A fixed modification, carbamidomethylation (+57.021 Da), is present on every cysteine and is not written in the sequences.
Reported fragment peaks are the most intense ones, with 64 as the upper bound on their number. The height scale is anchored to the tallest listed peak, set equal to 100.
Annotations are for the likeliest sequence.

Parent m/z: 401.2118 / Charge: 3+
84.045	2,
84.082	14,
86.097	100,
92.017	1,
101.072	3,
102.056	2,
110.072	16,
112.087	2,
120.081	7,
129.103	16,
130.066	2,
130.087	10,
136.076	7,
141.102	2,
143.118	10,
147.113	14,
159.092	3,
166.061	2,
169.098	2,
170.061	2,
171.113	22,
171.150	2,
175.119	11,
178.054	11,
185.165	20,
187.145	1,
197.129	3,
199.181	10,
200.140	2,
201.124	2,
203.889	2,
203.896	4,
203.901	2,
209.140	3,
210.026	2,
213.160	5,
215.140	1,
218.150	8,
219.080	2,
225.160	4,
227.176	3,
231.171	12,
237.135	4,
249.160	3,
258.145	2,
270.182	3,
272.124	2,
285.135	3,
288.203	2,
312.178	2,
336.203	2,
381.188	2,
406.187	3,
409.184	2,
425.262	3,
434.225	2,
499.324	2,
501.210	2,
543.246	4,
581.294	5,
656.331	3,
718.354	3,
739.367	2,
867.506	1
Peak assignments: 147.113 is y1; 218.150 is y2; 434.225 is y4; 581.294 is y5; 718.354 is y6; 213.160 is b2; 270.182 is b3; 129.103 is y1-H2O; 130.087 is y1-NH3; 200.140 is y2-H2O; 201.124 is y2-NH3; 185.165 is a2; 209.140 is int VH-CO; 237.135 is int VH; 272.124 is int VGD; 285.135 is int HF; 409.184 is int GDVH; 501.210 is int HFSE; 84.045 is imm E-H2O; 84.082 is imm K-NH3; 86.097 is imm L/I; 102.056 is imm E; 110.072 is imm H; 120.081 is imm F
Call: LVGDVHFSEAK
ID confidence: 99%
Mods: none; Molecular formula: C54H84N14O17; Monoisotopic mass: 1200.6139 Da; Matched intensity: 61%; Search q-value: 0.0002; Observed mass: 1200.614 Da; Residues the ladder does not order: L1-V2, D4-V5, S8-E9

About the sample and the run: Peptides were generated by digestion with trypsin. Instrument: Q Exactive.